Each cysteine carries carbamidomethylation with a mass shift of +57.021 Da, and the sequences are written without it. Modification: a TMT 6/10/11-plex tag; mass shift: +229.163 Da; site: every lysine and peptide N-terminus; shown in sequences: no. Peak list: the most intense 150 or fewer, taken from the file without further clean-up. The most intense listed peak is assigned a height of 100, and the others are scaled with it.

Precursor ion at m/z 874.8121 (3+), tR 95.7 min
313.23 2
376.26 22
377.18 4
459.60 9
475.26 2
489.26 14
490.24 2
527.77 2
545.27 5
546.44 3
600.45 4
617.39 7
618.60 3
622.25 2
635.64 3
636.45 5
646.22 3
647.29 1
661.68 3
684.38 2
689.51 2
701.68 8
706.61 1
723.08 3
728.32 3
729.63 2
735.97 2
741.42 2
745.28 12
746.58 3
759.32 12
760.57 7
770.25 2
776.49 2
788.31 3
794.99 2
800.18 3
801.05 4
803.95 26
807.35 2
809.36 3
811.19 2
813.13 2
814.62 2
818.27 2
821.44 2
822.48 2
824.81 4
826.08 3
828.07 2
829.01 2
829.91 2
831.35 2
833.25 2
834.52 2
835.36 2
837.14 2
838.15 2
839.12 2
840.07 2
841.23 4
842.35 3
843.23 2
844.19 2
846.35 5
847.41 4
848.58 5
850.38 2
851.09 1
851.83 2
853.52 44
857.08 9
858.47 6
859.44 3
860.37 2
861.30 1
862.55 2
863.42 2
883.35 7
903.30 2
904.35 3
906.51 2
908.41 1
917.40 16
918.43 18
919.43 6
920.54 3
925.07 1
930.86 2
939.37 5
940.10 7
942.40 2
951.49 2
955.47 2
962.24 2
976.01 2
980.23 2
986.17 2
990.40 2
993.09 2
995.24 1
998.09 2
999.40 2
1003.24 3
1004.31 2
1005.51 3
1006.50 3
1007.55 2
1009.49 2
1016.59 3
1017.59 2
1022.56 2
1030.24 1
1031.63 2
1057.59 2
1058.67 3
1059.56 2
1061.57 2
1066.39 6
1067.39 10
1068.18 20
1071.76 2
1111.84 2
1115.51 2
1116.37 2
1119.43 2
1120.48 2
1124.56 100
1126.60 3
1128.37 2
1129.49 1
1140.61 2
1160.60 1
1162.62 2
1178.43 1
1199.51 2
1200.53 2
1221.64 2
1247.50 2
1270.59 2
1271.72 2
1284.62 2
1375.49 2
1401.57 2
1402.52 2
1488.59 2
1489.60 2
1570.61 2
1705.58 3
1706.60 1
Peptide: DTVTISGPQAAMSEFLQQLK [99%]
Modifications: only the fixed ones | Chemical formula: C110[13C]8H194N26[15N]2O36S | Monoisotopic mass: 2621.4140 Da | Precursor error: +0.2 ppm | Intensity explained: 36% | Bonds covered: 12 of 19 | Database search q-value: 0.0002 | Order not fixed by the main ion series: D1-V3, G7-A11, S13-E14
Matched peaks: 1124.56 [b19^2+], 376.26 [y1], 489.26 [y2], 745.28 [y4 or b13^2+], 759.32 [b5], 1067.39 [b18^2+], 701.68 [b12^2+], 617.39 [y3], 858.47 [y5], 545.27 [b3], 846.35 [b6], 939.37 [b16^2+], 377.18 [y1 13C], 1005.51 [y6], 809.36 [b14^2+], 728.32 [y4-17], 859.44 [y5 13C], 646.22 [b4], 490.24 [y2 13C], 1270.59 [b11], 1401.57 [b12], 1402.52 [b12 13C], 1271.72 [b11 13C]

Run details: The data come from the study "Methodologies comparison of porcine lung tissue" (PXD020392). The sample was sourced from Sus scrofa domesticus. Sample details: material: lung tissue; tmt mix: control and hydrogen sulfide inhalation lung samples; fraction: fraction 4. Protein digestion was performed with trypsin. Instrument and fragmentation method: Orbitrap Fusion Lumos, CID. Fragment masses are of low resolution, good to about 0.5 m/z.